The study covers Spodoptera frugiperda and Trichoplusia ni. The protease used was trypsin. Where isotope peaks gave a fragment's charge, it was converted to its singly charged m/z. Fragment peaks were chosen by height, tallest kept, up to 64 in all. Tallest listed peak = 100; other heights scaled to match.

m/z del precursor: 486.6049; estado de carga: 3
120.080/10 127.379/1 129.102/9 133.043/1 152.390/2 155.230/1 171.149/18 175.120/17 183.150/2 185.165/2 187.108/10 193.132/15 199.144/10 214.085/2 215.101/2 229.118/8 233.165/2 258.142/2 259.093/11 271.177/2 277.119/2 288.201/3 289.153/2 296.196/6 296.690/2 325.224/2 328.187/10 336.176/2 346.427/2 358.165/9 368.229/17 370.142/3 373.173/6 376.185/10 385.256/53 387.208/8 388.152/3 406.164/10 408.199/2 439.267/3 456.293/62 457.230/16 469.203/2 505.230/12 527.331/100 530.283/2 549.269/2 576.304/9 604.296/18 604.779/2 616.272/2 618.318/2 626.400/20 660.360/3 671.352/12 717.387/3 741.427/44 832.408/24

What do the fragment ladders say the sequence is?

Precursor m/z 486.6049 at 3+ works out to 1456.793 Da neutral mass.

y ladder, starting at 19.018 for water plus a proton, read from the C-terminus:
y1 175.120: +156.102 = R
y2 288.201: +113.081 = L/I
y3 385.256: +97.055 = P
y4 456.293: +71.037 = A
y5 527.331: +71.038 = A
y6 626.400: +99.069 = V
y7 741.427: +115.027 = D
Going from the last y ion to the whole peptide (MH+): 716.37 = a gap, left open

b ions read from the N-terminal end; the starting point is a proton (1.007):
b2 199.144: +198.137 = maybe V + V
b3 328.187: +129.043 = E
b4 457.230: +129.043 = E
b5 604.296: +147.066 = F
b6 717.387: +113.091 = L/I
b7 832.408: +115.021 = D

Putting the steps together: <gap 198.137>EEFLDVAAPLR. This is not a full sequence. L stands for leucine or isoleucine, which have the same mass.

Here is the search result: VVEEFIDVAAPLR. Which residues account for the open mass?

198.137 Da is VV, whose residues add up to 198.137.
Whole peptide: calculated 1456.793 Da, measured 1456.793.

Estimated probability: 0.99
Identified fragments:
- 175.120: y1+
- 288.201: y2+
- 385.256: y3+
- 193.132: y3++
- 456.293: y4+
- 527.331: y5+
- 626.400: y6+
- 741.427: y7+
- 199.144: b2+
- 328.187: b3+
- 457.230: b4+
- 604.296: b5+
- 717.387: b6+
- 832.408: b7+
- 271.177: y2-NH3+
- 368.229: y3-NH3+
- 439.267: y4-NH3+
- 671.352: y12-NH3++
- 171.149: a2+
- 576.304: a5+
- 187.108: internal DV-CO
- 215.101: internal DV
- 229.118: internal VE
- 259.093: internal EE
- 277.119: internal EF
- 376.185: internal FID
- 388.152: internal EEF-H2O
- 406.164: internal EEF
- 505.230: internal VEEF
- 120.080: immonium F